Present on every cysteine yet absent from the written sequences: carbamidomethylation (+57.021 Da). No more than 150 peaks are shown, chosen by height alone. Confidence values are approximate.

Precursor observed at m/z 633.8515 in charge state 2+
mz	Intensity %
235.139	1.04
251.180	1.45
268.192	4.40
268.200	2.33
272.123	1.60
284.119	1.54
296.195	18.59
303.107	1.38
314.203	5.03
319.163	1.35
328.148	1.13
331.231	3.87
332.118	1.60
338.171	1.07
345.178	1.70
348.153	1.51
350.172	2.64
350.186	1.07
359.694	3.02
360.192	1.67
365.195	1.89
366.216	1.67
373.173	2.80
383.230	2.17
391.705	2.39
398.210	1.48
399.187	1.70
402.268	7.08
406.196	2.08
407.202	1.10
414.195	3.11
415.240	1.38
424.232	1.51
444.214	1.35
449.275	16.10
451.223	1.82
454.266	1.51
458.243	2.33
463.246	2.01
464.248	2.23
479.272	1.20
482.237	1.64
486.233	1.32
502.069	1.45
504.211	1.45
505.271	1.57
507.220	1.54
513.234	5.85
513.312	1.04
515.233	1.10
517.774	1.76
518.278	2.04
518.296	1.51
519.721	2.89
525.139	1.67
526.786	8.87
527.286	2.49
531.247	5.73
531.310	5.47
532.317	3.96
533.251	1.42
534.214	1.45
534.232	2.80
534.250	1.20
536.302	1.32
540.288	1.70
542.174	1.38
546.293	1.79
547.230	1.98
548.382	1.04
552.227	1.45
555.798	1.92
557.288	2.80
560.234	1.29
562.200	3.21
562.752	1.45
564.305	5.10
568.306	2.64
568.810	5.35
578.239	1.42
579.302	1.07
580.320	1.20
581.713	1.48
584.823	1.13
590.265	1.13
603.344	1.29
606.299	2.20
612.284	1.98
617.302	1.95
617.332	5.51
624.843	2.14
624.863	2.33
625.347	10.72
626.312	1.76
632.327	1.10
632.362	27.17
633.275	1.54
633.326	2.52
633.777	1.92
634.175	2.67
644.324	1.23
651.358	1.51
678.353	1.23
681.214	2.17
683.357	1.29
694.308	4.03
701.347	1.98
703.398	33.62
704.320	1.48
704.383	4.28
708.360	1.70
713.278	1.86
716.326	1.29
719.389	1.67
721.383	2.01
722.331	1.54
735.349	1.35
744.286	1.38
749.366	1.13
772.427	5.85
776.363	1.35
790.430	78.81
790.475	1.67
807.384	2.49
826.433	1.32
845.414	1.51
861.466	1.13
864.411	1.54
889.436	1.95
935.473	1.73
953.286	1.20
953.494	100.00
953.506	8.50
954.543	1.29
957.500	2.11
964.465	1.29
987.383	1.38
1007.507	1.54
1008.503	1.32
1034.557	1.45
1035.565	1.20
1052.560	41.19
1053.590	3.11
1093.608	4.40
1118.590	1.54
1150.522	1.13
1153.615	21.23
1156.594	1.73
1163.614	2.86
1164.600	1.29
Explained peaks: y3 at 331.231, y4 at 402.268, y5 at 531.310, y7 at 703.398, y8 at 790.430, y9 at 953.494, y10 at 1052.560, y10^2 at 526.786, y11 at 1153.615, b3 at 314.203, b5 at 564.305, b10 at 1007.507, y5-18 at 513.312, y8-18 at 772.427, y9-18 at 935.473, y10-18 at 1034.557, y10-18^2 at 517.774, y10-17^2 at 518.278, y11-18^2 at 568.306, b3-18 at 296.195, b5-18 at 546.293, b6-18 at 617.332, prec-18^2 at 624.843, prec-17^2 at 625.347, int EAA at 272.123, int VYS at 350.172, int ATEA at 373.173, y10^2 iso1 at 527.286, y5 iso1 at 532.317, b10 iso1 at 1008.503, y10-18 iso1 at 1035.565
Proposed peptide: LTVYSATEAAIK
Estimated confidence: confident
Modifications: none | Calculated monoisotopic mass: 1265.6867 Da | Matched intensity: 59% | Bond coverage: 9 of 11 | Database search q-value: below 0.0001 | Source protein: Large ribosomal subunit protein uL15 (rplO, B8H4F3) | Location: 129-140 | Precursor neutral mass: 1265.688 Da | Order not fixed by the main ion series: A6-T7, I11-K12

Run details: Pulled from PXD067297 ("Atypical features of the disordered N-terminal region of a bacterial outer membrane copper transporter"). Sampled organism(s): Caulobacter vibrioides NA1000. Sample details: strain: NA1000; medium: PYE. Proteolysis was carried out with trypsin. Instrument used: timsTOF Pro.